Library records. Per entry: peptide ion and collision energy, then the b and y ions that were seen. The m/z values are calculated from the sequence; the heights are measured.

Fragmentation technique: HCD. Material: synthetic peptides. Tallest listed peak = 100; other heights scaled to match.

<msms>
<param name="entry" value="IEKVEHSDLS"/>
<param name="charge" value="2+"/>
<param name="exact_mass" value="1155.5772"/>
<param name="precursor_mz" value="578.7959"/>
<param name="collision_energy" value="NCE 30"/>
<mz>106.050 110.071 219.134 243.134 368.703 371.229 412.219 457.733 469.733 470.297 522.254 526.275 558.252 599.340 687.294 736.399 786.363 823.431 914.458 938.458 1043.500 1051.542</mz>
<intensity>6 8 13 42 4 5 6 29 100 7 19 52 20 7 9 13 19 7 44 33 15 5</intensity>
<annotation>"y1" "imm(H)" "y2" "b2" "b6++" "b3" "b7++" "y8++" "b8++" "b4" "y9++" "b9++" "y5" "b5" "y6" "b6" "y7" "b7" "y8" "b8" "y9" "b9"</annotation>
</msms>

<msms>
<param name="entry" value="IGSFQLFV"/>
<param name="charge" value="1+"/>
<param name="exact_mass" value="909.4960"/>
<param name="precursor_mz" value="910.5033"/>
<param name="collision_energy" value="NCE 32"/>
<mz>171.113 258.145 265.155 405.213 506.297 533.272 646.356 793.424</mz>
<intensity>11 36 19 30 7 100 36 9</intensity>
<annotation>"b2" "b3" "y2" "b4" "y4" "b5" "b6" "b7"</annotation>
</msms>

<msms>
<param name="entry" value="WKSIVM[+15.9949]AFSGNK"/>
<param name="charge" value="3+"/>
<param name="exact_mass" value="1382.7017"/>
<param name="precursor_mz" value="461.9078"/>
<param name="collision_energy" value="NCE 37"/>
<mz>147.113 158.094 261.156 276.642 315.182 318.177 381.204 402.214 405.209 515.298 552.278 562.284 614.366 623.315 770.350 869.419</mz>
<intensity>46 9 27 2 15 31 3 12 100 9 47 3 13 46 9 4</intensity>
<annotation>"y1" "b2++" "y2" "y5++" "b2" "y3" "b6++" "b3" "y4" "b4" "y5" "b10++" "b5" "y6" "y7" "y8"</annotation>
</msms>

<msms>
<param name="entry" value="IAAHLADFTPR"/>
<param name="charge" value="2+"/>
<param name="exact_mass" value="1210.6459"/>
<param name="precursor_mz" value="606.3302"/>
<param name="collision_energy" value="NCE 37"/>
<mz>175.119 185.128 256.166 272.172 373.219 393.224 478.751 506.309 514.270 520.288 549.788 577.346 635.315 692.373 706.352 819.436 839.441 956.495 1027.532 1098.569</mz>
<intensity>10 26 1 16 5 29 31 7 6 68 6 2 20 3 100 99 1 17 14 4</intensity>
<annotation>"y1" "b2" "b3" "y2" "y3" "b4" "y8++" "b5" "y9++" "y4" "y10++" "b6" "y5" "b7" "y6" "y7" "b8" "y8" "y9" "y10"</annotation>
</msms>

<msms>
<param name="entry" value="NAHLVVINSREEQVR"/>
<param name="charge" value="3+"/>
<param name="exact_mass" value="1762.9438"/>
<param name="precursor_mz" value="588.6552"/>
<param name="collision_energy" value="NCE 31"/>
<mz>175.119 186.087 323.146 402.246 436.230 509.257 531.289 535.299 565.799 615.333 634.367 660.331 664.868 721.410 789.939</mz>
<intensity>8 5 32 3 10 2 2 5 10 32 2 2 100 97 24</intensity>
<annotation>"y1" "b2" "b3" "y3" "b4" "y8++" "y4" "b5" "y9++" "y10++" "b6" "y5" "y11++" "y12++" "y13++"</annotation>
</msms>

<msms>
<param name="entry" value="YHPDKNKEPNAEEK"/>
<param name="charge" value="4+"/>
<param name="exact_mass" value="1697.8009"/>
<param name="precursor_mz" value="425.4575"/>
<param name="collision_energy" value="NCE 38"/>
<mz>147.113 276.155 301.130 344.169 405.198 442.225 476.235 506.746 513.209 590.278 641.304 651.320 687.331 816.373</mz>
<intensity>20 19 100 5 9 2 18 3 2 7 1 1 20 2</intensity>
<annotation>"y1" "y2" "b2" "y6++" "y3" "b7++" "y4" "b8++" "b4" "y5" "b5" "y11++" "y6" "y7"</annotation>
</msms>

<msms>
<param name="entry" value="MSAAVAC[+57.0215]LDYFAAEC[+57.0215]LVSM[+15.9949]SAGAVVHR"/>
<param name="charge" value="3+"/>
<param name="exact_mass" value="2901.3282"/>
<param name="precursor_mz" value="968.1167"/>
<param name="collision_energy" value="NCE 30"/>
<mz>175.119 219.080 290.117 312.178 361.154 411.246 460.222 510.315 515.759 565.293 581.352 638.373 701.850 709.410 796.442 801.890 804.374 837.409 910.943 943.478 992.474 1030.510 1049.988 1106.530 1129.578 1186.545 1222.064 1242.662 1271.598 1402.693 1531.736 1602.773</mz>
<intensity>52 18 75 34 100 54 18 25 6 5 5 33 6 24 45 7 6 8 17 17 22 89 24 18 43 26 58 7 14 31 17 21</intensity>
<annotation>"y1" "b2" "b3" "y2" "b4" "y3" "b5" "y4" "y10++" "y11++" "y5" "y6" "y13++" "y7" "y8" "y15++" "b8" "y16++" "y17++" "y9" "y18++" "y10" "y19++" "y20++" "y11" "y21++" "y22++" "y12" "y23++" "y13" "y14" "y15"</annotation>
</msms>

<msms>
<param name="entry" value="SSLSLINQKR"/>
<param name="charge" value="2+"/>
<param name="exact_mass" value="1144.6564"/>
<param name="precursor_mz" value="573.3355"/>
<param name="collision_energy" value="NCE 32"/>
<mz>175.071 175.119 288.155 375.187 386.245 429.761 486.303 529.819 545.315 658.399 771.484 858.516 971.600</mz>
<intensity>17 92 17 25 17 42 33 17 67 92 58 100 17</intensity>
<annotation>"b2" "y1" "b3" "b4" "y6++" "y7++" "y8++" "y9++" "y4" "y5" "y6" "y7" "y8"</annotation>
</msms>

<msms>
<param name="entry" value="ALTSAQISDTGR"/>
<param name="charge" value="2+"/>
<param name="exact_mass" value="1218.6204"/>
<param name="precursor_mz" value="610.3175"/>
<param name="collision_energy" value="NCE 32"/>
<mz>175.119 185.128 232.140 286.176 333.188 373.208 388.698 424.217 444.245 448.215 518.257 535.247 572.304 648.331 776.390 847.427 934.459 1035.506</mz>
<intensity>80 75 5 24 49 4 5 6 12 21 8 100 10 94 90 69 72 68</intensity>
<annotation>"y1" "b2" "y2" "b3" "y3" "b4" "y7++" "y8++" "b5" "y4" "y10++" "y5" "b6" "y6" "y7" "y8" "y9" "y10"</annotation>
</msms>